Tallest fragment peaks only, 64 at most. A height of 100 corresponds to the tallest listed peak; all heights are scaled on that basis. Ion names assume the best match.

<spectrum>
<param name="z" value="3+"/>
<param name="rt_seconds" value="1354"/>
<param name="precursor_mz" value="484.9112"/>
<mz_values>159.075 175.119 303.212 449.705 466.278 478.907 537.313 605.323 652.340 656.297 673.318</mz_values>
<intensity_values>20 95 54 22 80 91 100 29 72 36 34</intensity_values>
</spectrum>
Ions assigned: 175.119: y1 +R, 303.212: y2 +K, 466.278: y3 +Y, 537.313: y4 +A, 652.340: y5 +D, 605.323: y10^2, 673.318: b6, 656.297: b6-NH3, 449.705: b8-H2O^2, 478.907: precursor-H2O^3
Best candidate: QDVRSSQDAYKR [0.99]
Modified residues: none; Chemical formula: C59H97N21O22; Theoretical neutral mass: 1451.7117 Da; Error: +0.0 ppm; Matched intensity: 97%; Cleavages seen: 7 of 11; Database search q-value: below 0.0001; Measured neutral mass: 1451.712 Da; Order taken from the database: Q1-D2, V3-S6

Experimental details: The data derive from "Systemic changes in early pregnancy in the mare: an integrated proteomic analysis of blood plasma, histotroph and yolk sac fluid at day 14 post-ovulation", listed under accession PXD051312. The specimen is from Equus caballus. The digestion used trypsin. Spectra were acquired by HCD fragmentation.